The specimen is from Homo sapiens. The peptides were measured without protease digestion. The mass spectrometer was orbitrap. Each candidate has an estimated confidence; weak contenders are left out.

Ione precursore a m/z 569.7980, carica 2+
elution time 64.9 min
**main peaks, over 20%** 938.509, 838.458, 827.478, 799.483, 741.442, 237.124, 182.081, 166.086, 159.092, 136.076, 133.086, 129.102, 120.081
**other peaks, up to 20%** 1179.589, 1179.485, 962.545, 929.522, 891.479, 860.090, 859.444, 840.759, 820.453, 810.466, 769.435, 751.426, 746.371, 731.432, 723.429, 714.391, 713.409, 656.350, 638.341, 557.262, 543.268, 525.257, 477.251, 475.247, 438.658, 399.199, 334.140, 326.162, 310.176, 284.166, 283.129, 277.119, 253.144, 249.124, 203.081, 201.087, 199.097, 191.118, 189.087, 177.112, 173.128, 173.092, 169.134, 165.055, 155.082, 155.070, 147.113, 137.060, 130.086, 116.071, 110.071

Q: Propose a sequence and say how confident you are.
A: EAWRLLSTY
Match confidence: 99%

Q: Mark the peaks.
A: Y immonium at 136.08; y1 at 182.08; y7 at 938.51; b7-H2O at 838.46; a6 at 741.44; W immonium at 159.09; b6-H2O at 751.43; b6 at 769.44; b4-H2O at 525.26; a2 at 173.09; b5 at 656.35; y2 at 283.13; b5-H2O at 638.34; b2 at 201.09; b4 at 543.27

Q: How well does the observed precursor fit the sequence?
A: The mass error is -0.4 ppm, as the calculated m/z is 569.7982.